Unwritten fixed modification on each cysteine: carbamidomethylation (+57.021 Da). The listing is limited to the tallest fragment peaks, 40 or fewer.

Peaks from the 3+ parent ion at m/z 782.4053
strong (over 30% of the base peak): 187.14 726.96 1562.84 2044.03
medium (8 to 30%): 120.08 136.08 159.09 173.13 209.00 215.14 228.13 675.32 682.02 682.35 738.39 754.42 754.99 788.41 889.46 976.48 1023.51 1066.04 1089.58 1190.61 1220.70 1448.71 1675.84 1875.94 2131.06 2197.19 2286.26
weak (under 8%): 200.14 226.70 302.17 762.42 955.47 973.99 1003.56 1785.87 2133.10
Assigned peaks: {"a2": 187.14, "y20": 2044.03, "b21^2": 1066.04, "b2": 215.14, "y20^3 13C": 682.35, "b21": 2131.06, "y16": 1675.84, "y20^3": 682.02, "b3": 302.17}
Match: ITSPTVAPPLSSDTSTNRHPAVP (tentative)
Precursor neutral mass: 2344.194 Da

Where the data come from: Source organism: Homo sapiens. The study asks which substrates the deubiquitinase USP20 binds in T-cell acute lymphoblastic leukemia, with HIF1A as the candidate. Recorded for this sample: material: cell lysate immunoprecipitate; genotype: USP20-Flag overexpression; treatment: control IgG pull-down. Digest: trypsin. Spectrometer: Orbitrap Exploris 480. Processing: isotope clusters collapsed and converted to charge 1; other peaks left as measured.